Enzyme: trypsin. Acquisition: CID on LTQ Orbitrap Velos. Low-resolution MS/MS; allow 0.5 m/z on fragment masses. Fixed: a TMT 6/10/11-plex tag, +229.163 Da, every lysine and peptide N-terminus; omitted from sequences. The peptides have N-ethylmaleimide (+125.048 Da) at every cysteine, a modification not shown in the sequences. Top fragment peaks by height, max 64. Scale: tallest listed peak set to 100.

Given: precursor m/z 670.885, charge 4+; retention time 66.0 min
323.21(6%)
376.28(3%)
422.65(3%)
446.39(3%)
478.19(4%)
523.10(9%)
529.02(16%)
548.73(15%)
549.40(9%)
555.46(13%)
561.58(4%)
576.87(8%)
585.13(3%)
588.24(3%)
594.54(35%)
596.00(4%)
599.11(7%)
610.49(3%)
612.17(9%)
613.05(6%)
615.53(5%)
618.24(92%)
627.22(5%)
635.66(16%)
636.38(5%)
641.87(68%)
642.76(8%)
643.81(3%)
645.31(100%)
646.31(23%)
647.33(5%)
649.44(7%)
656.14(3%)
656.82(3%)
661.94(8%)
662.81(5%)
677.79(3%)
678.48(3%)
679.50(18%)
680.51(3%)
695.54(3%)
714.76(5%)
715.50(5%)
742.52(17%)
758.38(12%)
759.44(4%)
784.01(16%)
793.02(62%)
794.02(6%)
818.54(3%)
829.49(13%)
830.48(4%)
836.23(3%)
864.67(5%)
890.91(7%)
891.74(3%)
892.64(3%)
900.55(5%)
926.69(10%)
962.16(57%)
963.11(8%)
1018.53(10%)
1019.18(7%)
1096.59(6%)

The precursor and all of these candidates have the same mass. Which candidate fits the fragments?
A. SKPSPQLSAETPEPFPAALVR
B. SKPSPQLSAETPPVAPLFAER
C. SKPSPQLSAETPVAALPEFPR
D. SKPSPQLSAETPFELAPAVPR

C
How many b and y ions match? 9 for A, 9 for B, 17 for C and 9 for D.

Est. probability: 0.99
Assigned peaks: 548.73 -> y10++ | 645.31 -> y5 | 646.31 -> y5 M+1 | 742.52 -> b10++ | 758.38 -> y6 | 759.44 -> y6 M+1 | 784.01 -> b11-H2O++ | 793.02 -> b11++ | 829.49 -> y7 | 830.48 -> y7 M+1 | 900.55 -> y8 | 926.69 -> b14++ | 962.16 -> b15++ | 1018.53 -> b16++ | 1096.59 -> y10